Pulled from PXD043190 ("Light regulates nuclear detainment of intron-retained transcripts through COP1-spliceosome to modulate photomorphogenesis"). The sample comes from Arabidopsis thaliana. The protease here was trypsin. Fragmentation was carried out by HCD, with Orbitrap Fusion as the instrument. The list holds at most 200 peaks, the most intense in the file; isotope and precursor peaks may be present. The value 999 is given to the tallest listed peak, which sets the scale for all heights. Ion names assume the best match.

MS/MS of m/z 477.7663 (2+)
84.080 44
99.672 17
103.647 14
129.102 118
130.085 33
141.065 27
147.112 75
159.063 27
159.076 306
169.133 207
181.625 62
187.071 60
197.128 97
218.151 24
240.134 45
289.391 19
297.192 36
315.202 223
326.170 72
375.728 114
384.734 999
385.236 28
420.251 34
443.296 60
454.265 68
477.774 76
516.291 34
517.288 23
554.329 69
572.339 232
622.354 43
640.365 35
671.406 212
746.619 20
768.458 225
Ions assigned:
y_1 147.112
y_2 218.151
y_3 315.202
y_4 443.296
y_5 572.339
y_6 671.406
y_7 768.458
y_7^2+ 384.734
y_8^2+ 420.251
b_2 187.071
y_1-H2O 129.102
y_1-NH3 130.085
y_3-H2O 297.192
y_5-H2O 554.329
y_7-H2O^2+ 375.728
a_2 159.076
int. PV-CO 169.133
int. PV 197.128
int. PVE 326.170
int. PVEK 454.265
int. PVEKPA 622.354
immonium K-NH3 84.080
y_7^2+ iso1 385.236
Best match: DAPVEKPAK
Match probability: 99%
Modifications: none; Chemical formula: C42H71N11O14; Calculated monoisotopic mass: 953.5182 Da; Error: -0.2 ppm; Cleavages seen: 8 of 8; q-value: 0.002; Observed mass: 953.518 Da